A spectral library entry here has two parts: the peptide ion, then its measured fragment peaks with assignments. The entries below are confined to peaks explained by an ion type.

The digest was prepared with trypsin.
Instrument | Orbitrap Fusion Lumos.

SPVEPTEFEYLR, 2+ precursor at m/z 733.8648
[1054.5228,9999] (y8)
[1183.5658,2871] (y9)
[185.0920,2272] (b2)
[136.0756,1938] (imm(Y))
[175.1189,1913] (y1)
[157.0972,1587] (a2)
[284.1614,1490] (b3)
[1282.6306,1448] (y10)
[201.1235,1219] (internal VE-CO)
[413.2043,1102] (b4)
[727.3796,1073] (y5)
[169.1337,991] (internal PV-CO)
[957.4696,954] (y7)
[266.1509,892] (b3-H2O)
[197.1286,885] (internal PV)
[1165.5616,792] (y9-H2O)
[326.1714,736] (internal PVE)
[229.1186,680] (internal VE)
[1036.5171,557] (y8-H2O)
[527.7646,472] (y8++)
[385.2070,470] (a4)
[451.2671,453] (y3)
[580.3121,424] (y4)
[1037.5028,382] (y8-NH3)
[856.4219,366] (y6)
Estimated confidence: confident

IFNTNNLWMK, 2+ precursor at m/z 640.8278
[233.1657,9999] (a2)
[120.0810,9735] (imm(F))
[1020.4986,8002] (y8)
[129.1026,4113] (y1-H2O)
[147.1132,3996] (y1)
[464.2346,3711] (y3)
[1167.5674,3064] (y9)
[906.4559,3010] (y7)
[159.0922,2863] (imm(W))
[261.1609,2832] (b2)
[1003.4756,2334] (y8-NH3)
[278.1552,2035] (y2)
[130.0866,1963] (y1-NH3)
[805.4082,1936] (y6)
[577.3188,1559] (y4)
[691.3643,1405] (y5)
[216.0987,1189] (internal NT)
[1150.5400,1160] (y9-NH3)
[1002.4850,1116] (y8-H2O)
[262.1195,1021] (internal FN)
[228.1351,980] (internal NL)
[200.1399,879] (internal NL-CO)
[342.1790,774] (internal NNL)
[444.1886,770] (internal NTNN)
[687.3136,677] (b6-NH3)
[443.2283,643] (internal TNNL)
Estimated confidence: confident